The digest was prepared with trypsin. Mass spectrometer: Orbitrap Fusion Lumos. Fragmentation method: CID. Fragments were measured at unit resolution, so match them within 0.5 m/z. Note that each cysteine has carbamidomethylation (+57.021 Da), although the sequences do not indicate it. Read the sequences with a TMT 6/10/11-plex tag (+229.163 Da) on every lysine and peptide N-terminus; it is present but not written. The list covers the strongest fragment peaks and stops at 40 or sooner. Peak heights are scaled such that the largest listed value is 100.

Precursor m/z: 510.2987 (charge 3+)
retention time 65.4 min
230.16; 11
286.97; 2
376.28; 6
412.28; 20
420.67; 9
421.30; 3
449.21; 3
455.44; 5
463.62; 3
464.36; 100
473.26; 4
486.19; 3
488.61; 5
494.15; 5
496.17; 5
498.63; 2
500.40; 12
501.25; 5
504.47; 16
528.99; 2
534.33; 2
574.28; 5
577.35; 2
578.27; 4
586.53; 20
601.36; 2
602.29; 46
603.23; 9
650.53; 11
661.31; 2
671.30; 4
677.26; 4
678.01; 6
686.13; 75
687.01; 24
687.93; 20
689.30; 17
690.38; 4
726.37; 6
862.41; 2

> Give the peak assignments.
376.28 y1, 420.67 y5 2+, 464.36 y6 2+, 528.99 y7 2+, 578.27 y8 2+, 473.26 b3, 602.29 b4, 689.30 b5, 577.35 b9 2+, 726.37 y4-NH3, 671.30 b5-H2O, 504.47 precursor-H2O 3+, 603.23 b4 13C, 690.38 b5 13C

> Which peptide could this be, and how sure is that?
GSVESPPNRK 99%

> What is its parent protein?
Selenocysteine lyase (Scly, Q68FT9), residues 10 to 19.

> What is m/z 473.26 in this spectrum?
What appears at m/z 473.26 is b3, namely the first 3 residues (GSV), charge 1+.

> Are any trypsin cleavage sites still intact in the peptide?
The missed-cleavage count is 1, with no cut after R9.

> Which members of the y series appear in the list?
y1, y5, y6, y7 and y8.